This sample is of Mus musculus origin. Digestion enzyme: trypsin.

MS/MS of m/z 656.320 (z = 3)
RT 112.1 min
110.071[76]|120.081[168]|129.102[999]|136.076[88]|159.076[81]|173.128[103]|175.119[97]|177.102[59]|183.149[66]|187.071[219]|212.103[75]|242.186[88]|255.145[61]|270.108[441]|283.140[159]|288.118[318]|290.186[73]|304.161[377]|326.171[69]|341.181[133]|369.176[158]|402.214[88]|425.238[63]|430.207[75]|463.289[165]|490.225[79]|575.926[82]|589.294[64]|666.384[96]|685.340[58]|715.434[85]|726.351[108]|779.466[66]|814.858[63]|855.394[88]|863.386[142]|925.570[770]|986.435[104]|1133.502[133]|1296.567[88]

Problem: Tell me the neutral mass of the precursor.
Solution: By the relation M = (m/z − 1.00728) × 3, M is 1965.938 Da.

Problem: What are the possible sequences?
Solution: LKPGGAFYFMEHVADER (0.99)

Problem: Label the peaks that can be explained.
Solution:
- 110.07: H immonium
- 120.08: F immonium
- 136.08: Y immonium
- 175.12: y1
- 212.10: PGG internal
- 242.19: b2
- 283.14: PGGA internal
- 304.16: y2
- 430.21: PGGAF internal
- 490.23: y4
- 575.93: y15^3+
- 589.29: y5
- 726.35: y6
- 814.86: y14^2+
- 855.39: y7
- 863.39: y15^2+
- 986.44: y8
- 1133.50: y9
- 1296.57: y10